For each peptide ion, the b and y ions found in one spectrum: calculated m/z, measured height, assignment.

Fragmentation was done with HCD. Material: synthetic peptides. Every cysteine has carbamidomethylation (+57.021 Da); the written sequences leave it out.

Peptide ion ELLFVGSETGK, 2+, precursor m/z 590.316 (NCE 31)
	937.499:41 (y9)
	824.415:75 (y8)
	677.346:80 (y7)
	578.278:100 (y6)
	521.257:8 (y5)
	503.286:6 (b4)
	434.225:4 (y4)
	412.711:2 (y8++)
	356.218:20 (b3)
	305.182:12 (y3)
	261.132:2 (y5++)
	243.134:56 (b2)
	204.134:6 (y2)
	147.113:7 (y1)

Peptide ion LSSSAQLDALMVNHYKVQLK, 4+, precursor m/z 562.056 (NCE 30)
	1128.652:9 (y9)
	1029.584:9 (y8)
	915.541:10 (y7)
	900.495:15 (y15++)
	873.431:9 (b9)
	836.466:39 (y14++)
	802.394:10 (b8)
	779.924:74 (y13++)
	722.411:71 (y12++)
	711.377:11 (y19+++)
	686.892:66 (y11++)
	682.366:9 (y18+++)
	630.350:100 (y10++)
	624.345:20 (y16+++)
	600.666:11 (y15+++)
	574.283:36 (b6)
	564.830:46 (y9++)
	515.296:18 (y8++)
	487.324:10 (y4)
	458.264:12 (y11+++)
	446.225:13 (b5)
	388.255:14 (y3)
	260.197:21 (y2)
	244.166:28 (y4++)
	201.123:42 (b2)
	147.113:39 (y1)

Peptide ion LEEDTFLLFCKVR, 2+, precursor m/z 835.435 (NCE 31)
	1556.778:3 (y12)
	1427.735:38 (y11)
	1298.693:27 (y10)
	1183.666:37 (y9)
	1082.618:60 (y8)
	961.488:3 (b8)
	935.549:86 (y7)
	848.404:9 (b7)
	822.465:100 (y6)
	778.893:26 (y12++)
	735.320:15 (b6)
	714.371:54 (y11++)
	709.381:81 (y5)
	649.850:15 (y10++)
	592.336:25 (y9++)
	588.251:15 (b5)
	562.313:36 (y4)
	541.813:3 (y8++)
	487.203:11 (b4)
	402.282:10 (y3)
	372.177:9 (b3)
	274.187:8 (y2)
	243.134:63 (b2)
	175.119:24 (y1)

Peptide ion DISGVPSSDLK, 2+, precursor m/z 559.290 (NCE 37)
	889.463:22 (y9)
	802.430:5 (y8)
	745.409:3 (y7)
	646.341:100 (y6)
	549.288:6 (y5)
	472.240:9 (b5)
	462.256:6 (y4)
	375.224:5 (y3)
	373.172:6 (b4)
	323.674:3 (y6++)
	316.150:3 (b3)
	260.197:12 (y2)
	229.118:22 (b2)
	147.113:7 (y1)

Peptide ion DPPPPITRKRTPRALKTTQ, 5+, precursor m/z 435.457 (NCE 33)
	884.039:2 (y15++)
	778.971:1 (y13++)
	654.397:3 (y17+++)
	622.046:100 (y16+++)
	609.035:2 (b16+++)
	589.695:73 (y15+++)
	557.344:5 (y14+++)
	508.298:1 (y9++)
	477.267:1 (y4)
	457.775:2 (y8++)
	409.248:2 (y7++)
	391.235:1 (y10+++)
	349.172:1 (y3)
	310.140:2 (b3)
	248.124:7 (y2)
	213.087:14 (b2)
	147.076:29 (y1)